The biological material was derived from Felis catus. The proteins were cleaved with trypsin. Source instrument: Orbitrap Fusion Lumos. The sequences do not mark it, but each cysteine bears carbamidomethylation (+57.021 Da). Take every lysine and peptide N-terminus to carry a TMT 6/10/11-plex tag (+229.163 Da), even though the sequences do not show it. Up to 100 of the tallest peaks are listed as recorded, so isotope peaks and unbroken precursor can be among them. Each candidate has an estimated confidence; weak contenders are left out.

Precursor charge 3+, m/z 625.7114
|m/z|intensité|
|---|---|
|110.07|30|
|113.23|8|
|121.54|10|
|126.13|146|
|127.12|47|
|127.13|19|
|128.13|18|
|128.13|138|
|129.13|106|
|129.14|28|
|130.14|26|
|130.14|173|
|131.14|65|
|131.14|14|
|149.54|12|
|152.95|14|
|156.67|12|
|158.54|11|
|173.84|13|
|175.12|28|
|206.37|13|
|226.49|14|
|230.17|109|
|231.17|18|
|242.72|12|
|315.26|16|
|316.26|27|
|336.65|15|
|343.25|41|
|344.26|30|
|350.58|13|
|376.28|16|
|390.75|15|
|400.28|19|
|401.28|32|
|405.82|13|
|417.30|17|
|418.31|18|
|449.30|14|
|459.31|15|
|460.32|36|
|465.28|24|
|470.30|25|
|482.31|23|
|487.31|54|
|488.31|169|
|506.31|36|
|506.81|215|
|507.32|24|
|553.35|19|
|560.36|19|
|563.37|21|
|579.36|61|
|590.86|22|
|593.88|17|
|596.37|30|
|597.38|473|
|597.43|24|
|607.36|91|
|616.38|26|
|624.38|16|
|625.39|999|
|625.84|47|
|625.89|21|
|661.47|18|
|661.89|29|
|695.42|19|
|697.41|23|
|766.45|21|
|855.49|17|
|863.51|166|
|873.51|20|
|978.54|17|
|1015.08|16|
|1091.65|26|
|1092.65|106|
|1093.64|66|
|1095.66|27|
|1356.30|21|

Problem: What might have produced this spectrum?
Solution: {"AKPAADPAAAAPPLR": 0.99}

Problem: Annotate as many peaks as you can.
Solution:
- 175.12: y1
- 482.31: y4
- 553.35: y5
- 695.42: y7
- 766.45: y8
- 863.51: y9
- 978.54: y10
- 449.30: b5++
- 506.81: b6++
- 590.86: b8++
- 661.89: b10++
- 697.41: b11++
- 465.28: y4-NH3
- 607.36: y6-NH3
- 1091.65: b7-H2O
- 1092.65: b7-NH3
- 230.17: tag ion
- 126.13: reporter
- 127.12: reporter
- 127.13: reporter
- 128.13: reporter
- 128.13: reporter
- 129.13: reporter
- 129.14: reporter
- 130.14: reporter
- 130.14: reporter
- 131.14: reporter
- 131.14: reporter
- 231.17: tag ion M+1
- 507.32: b6++ M+1

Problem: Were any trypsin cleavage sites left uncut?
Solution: None.

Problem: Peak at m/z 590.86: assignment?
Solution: That's b8++ at m/z 590.86, in other words the first 8 residues (AKPAADPA), charge 2+.

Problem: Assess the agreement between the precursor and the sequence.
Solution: The m/z should be 625.7121 in theory, so the error is -1.1 ppm.

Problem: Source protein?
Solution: hypoxia-inducible factor-proline dioxygenase (EGLN1, A0ABI7XJX6), residues 125 to 139.